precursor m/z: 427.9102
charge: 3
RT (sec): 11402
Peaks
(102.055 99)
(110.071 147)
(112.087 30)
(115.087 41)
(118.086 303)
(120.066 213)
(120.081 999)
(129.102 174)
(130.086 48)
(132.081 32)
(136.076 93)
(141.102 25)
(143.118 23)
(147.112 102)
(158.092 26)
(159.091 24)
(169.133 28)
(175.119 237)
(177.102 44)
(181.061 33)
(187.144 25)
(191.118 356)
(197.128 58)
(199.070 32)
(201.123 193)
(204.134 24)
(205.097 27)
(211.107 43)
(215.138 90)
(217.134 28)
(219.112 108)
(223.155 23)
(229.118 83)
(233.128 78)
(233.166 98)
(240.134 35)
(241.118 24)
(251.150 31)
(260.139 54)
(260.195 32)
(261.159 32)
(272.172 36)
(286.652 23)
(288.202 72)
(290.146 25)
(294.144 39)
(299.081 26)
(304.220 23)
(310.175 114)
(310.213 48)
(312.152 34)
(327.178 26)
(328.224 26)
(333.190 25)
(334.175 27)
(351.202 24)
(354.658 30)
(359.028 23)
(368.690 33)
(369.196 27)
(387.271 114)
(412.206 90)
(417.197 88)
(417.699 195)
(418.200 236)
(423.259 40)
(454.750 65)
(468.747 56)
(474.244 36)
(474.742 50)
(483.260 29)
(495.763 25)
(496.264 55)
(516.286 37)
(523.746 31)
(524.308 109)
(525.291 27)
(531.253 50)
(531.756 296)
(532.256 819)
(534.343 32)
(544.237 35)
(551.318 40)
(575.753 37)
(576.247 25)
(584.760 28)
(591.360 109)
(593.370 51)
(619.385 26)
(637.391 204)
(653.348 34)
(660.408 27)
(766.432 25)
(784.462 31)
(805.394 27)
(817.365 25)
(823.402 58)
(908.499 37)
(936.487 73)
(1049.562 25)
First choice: HLDRVDSILLT
ID confidence: 0.70
Close rivals: other [0.30]
Neutral mass: 1280.709 Da
Explained peaks:
- 120.066: y1 +T
- 516.286: y9++
- 251.150: b2 +HL
- 368.690: b6++
- 823.402: b7 +S
- 412.206: b7++
- 936.487: b8 +I
- 468.747: b8++
- 1049.562: b9 +L
- 525.291: b9++
- 102.055: y1-H2O
- 215.138: y2-H2O
- 328.224: y3-H2O
- 805.394: b7-H2O
- 223.155: a2
- 110.071: Imm-H
- 112.087: Imm-R-NH3

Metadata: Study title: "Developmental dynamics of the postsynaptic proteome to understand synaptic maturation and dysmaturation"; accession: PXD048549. The study covers Callithrix jacchus and Mus musculus. The sample: health: normal; time: adult; extract: postsynaptic density fraction. Proteolysis was carried out with trypsin. Instrument: Q Exactive HF-X; fragmentation: HCD.